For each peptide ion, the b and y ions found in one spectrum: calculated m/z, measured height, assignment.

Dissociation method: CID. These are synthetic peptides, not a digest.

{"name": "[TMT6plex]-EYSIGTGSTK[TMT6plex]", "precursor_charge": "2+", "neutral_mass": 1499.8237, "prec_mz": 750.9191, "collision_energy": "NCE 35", "masses": [359.213,376.276,477.323,522.276,564.355,571.816,609.308,621.377,722.425,779.446,880.461,892.530,937.483,979.562,1024.515,1125.562,1142.625], "heights": [28,33,7,24,12,4,42,33,57,100,20,23,10,51,10,17,35], "assignment": ["b1","y1","y2","b2","y3","y9++","b3","y4","y5","y6","b6","y7","b7","y8","b8","b9","y9"]}

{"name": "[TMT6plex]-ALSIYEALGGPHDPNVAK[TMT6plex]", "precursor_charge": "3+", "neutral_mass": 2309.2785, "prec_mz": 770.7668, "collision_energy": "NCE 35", "masses": [273.694,301.207,376.276,414.291,447.313,501.323,505.285,546.381,553.811,582.322,610.833,614.407,660.424,667.375,702.893,719.898,757.477,777.471,825.938,848.946,872.504,882.960,905.488,906.513,932.494,949.004,968.012,977.551,1005.547,1009.563,1090.635,1106.616,1147.656,1163.637,1204.677,1220.658,1333.743,1404.780,1553.816], "heights": [1,10,13,4,20,6,12,6,13,11,18,13,8,9,20,40,100,22,9,5,26,7,2,23,13,5,6,20,5,4,18,3,16,4,18,5,1,1,2], "assignment": ["y3++","b1","y1","b2","y2","b3","y7++","y3","y8++","y9++","y10++","b4","y4","y11++","y12++","b12++","y5","b5","b14++","y14++","y6","b15++","y15++","b6","b16++","y16++","b17++","b7","y17++","y7","b8","y8","b9","y9","b10","y10","y11","y12","b13"]}

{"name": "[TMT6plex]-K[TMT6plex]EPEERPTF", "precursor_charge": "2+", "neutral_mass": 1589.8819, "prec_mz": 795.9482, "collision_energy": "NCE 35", "masses": [364.187,471.787,502.738,520.288,536.308,587.428,614.359,649.330,662.885,713.409,716.471,778.373,813.523,875.426,942.566,1004.468,1071.609,1227.710], "heights": [5,7,8,25,15,33,56,100,2,14,86,30,3,85,98,15,28,2], "assignment": ["y3","b4++","y8++","y4","b5++","b1","b6++","y5","b7++","b8++","b2","y6","b3","y7","b4","y8","b5","b6"]}

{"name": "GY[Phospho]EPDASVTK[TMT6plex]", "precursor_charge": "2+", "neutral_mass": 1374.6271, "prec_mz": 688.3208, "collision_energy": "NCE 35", "masses": [301.058,376.276,430.101,473.774,477.323,527.154,538.295,576.392,642.181,659.810,663.424,713.218,734.461,800.250,849.488,899.318,946.541,1000.366,1075.583], "heights": [20,27,68,34,87,2,18,44,14,2,59,37,28,23,5,37,100,11,2], "assignment": ["b2","y1","b3","y7++","y2","b4","y8++","y3","b5","y9++","y4","b6","y5","b7","y6","b8","y7","b9","y8"]}

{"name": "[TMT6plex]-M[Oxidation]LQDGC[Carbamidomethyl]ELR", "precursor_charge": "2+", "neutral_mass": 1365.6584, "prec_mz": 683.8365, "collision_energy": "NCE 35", "masses": [288.203,289.142,377.206,417.246,490.290,577.276,618.348,634.298,733.375,749.325,790.397,877.383,950.427,990.467,1079.470,1192.554], "heights": [23,2,5,1,2,2,5,100,53,4,2,3,2,8,24,5], "assignment": ["y2","y4++","b1","y3","b2","y4","b3","y5","b4","y6","b5","y7","b6","y8","b7","b8"]}

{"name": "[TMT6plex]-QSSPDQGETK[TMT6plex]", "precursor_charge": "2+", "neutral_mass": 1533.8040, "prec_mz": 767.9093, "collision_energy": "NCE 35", "masses": [358.229,376.276,445.261,477.323,502.267,532.293,589.299,606.366,629.346,663.387,744.373,791.446,872.431,906.473,929.453,1003.526,1058.495,1090.558,1159.543,1177.590], "heights": [20,10,20,22,1,23,1,4,2,13,100,48,10,4,3,40,19,15,6,27], "assignment": ["b1","y1","b2","y2","y7++","b3","y9++","y3","b4","y4","b5","y5","b6","y6","b7","y7","b8","y8","b9","y9"]}

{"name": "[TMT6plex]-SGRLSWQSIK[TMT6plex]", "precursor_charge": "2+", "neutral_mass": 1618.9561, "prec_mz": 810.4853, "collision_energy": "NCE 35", "masses": [317.202,374.224,376.276,489.360,522.793,530.325,545.827,566.309,576.392,622.851,623.877,643.409,652.388,704.450,730.441,890.530,916.520,977.562,1044.579,1090.646,1131.611,1244.695,1246.747,1303.768], "heights": [7,3,100,37,8,26,2,17,52,11,6,12,18,27,35,39,15,35,29,45,18,62,7,5], "assignment": ["b1","b2","y1","y2","b7++","b3","y7++","b8++","y3","b9++","y8++","b4","y9++","y4","b5","y5","b6","y6","b7","y7","b8","b9","y8","y9"]}

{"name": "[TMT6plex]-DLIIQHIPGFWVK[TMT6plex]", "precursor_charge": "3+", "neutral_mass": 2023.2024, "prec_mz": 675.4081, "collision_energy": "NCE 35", "masses": [376.276,475.344,481.787,531.829,538.329,571.365,580.355,606.858,608.866,661.423,684.449,775.440,808.492,812.508,824.974,865.513,949.567,962.566,1062.651,1075.650], "heights": [7,98,27,100,5,4,2,1,2,8,3,3,2,17,4,2,5,85,11,1], "assignment": ["y1","y2","y6++","b7++","y7++","b3","b8++","y8++","b9++","y3","b4","b11++","y4","b5","b12++","y5","b6","y6","b7","y7"]}

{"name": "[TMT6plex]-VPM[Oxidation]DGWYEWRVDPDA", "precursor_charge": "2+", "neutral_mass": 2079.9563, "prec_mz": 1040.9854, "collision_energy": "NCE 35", "masses": [329.239,672.331,688.354,783.374,832.908,858.410,876.870,890.422,931.455,938.948,987.453,996.462,1094.518,1223.560,1393.617,1508.644,1664.809,1752.732], "heights": [8,1,15,2,2,78,5,100,2,1,6,21,2,7,24,1,1,8], "assignment": ["b1","y6","b4","b10++","b11++","y7","y14++","b12++","b6","b13++","y8","b14++","b7","b8","y11","y12","b11","y14"]}

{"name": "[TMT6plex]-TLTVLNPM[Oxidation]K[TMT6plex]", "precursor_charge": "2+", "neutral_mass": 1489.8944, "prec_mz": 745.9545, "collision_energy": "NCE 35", "masses": [331.218,376.276,444.302,473.783,545.350,620.364,644.418,734.407,757.502,847.491,871.545,946.559,1047.607,1115.633,1160.691], "heights": [23,38,35,8,46,69,65,42,65,38,100,19,31,12,15], "assignment": ["b1","y1","b2","y6++","b3","y3","b4","y4","b5","y5","b6","y6","y7","b8","y8"]}

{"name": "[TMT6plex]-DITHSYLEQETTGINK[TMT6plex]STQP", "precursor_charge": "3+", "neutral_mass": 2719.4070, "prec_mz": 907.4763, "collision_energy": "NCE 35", "masses": [345.197,530.287,559.329,594.809,658.838,723.359,773.883,783.420,789.467,824.407,852.918,887.973,966.481,1059.567,1073.615,1145.110,1174.663,1188.610,1239.150], "heights": [9,9,9,27,36,100,55,18,36,45,45,9,36,18,36,73,18,27,9], "assignment": ["b1","b7++","b3","b8++","b9++","b10++","b11++","b5","y5","b12++","b13++","y14++","b15++","b7","y8","b16++","y9","b8","b18++"]}

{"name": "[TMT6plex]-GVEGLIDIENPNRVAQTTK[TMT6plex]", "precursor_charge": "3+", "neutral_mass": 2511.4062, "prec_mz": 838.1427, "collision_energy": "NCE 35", "masses": [287.192,376.276,386.260,477.323,515.303,516.822,572.324,573.843,578.371,622.370,679.391,685.408,706.430,743.912,777.467,798.492,800.454,818.946,857.968,868.481,876.535,903.999,913.519,914.510,968.029,971.052,999.563,1018.552,1026.603,1032.636,1064.084,1069.076,1113.618,1146.679,1155.646,1243.732,1269.689,1357.775], "heights": [3,18,5,4,10,3,6,2,6,10,51,12,6,9,12,12,100,7,5,3,8,5,52,29,4,4,20,3,6,2,13,6,6,4,16,2,5,1], "assignment": ["b1","y1","b2","y2","b3","y7++","b4","y8++","y3","y9++","y10++","b5","y4","y11++","y5","b6","y12++","b13++","y13++","b14++","y6","b15++","b7","y14++","b16++","y15++","y16++","b17++","b8","y7","y17++","b18++","y18++","y8","b9","y9","b10","y10"]}